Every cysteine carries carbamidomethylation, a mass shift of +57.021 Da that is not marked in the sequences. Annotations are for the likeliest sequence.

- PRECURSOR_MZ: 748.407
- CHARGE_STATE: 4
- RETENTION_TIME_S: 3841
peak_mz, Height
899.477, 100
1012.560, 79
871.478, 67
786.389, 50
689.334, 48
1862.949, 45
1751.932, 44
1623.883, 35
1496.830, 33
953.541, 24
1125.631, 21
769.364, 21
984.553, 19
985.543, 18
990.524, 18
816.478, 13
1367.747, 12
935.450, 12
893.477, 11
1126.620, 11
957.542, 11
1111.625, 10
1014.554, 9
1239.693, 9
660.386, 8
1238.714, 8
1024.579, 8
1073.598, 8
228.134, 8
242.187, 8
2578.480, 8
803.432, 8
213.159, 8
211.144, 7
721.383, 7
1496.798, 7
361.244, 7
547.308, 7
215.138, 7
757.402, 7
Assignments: 361.244 (y3 +TIK), 547.308 (y5 +AD), 660.386 (y6 +L), 816.478 (y8 +GV), 953.541 (y9 +H), 1024.579 (y10 +A), 1125.631 (y11 +T), 1238.714 (y12 +I), 1751.932 (y19), 689.334 (b6), 786.389 (b7 +P), 899.477 (b8 +L), 1012.560 (b9 +I), 1111.625 (b10 +V), 1239.693 (b11 +Q), 1367.747 (b13 +GA), 1623.883 (b17), 242.187 (y2-H2O), 1862.949 (y20-NH3), 769.364 (b7-NH3), 803.432 (b17-H2O++), 871.478 (a8), 211.144 (internal PL), 213.159 (internal IV), 215.138 (internal IT), 228.134 (internal VQ)
ID: TGRYPNPLIVQGAGAGAEITAHGVLADTIK
Estimated probability: 0.99
Modifications: none
Intensity explained: 79%
Protein: Homoserine dehydrogenase (HOM6, Q5AIA2)

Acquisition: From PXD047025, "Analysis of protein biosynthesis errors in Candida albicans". The specimen is from Candida albicans. Experimental condition: strain: T0; genotype: wild type; material: cells; medium: YPD; time: exponential phase (OD 1.0-1.5). The proteins underwent trypsin digestion. Data were collected on Q Exactive.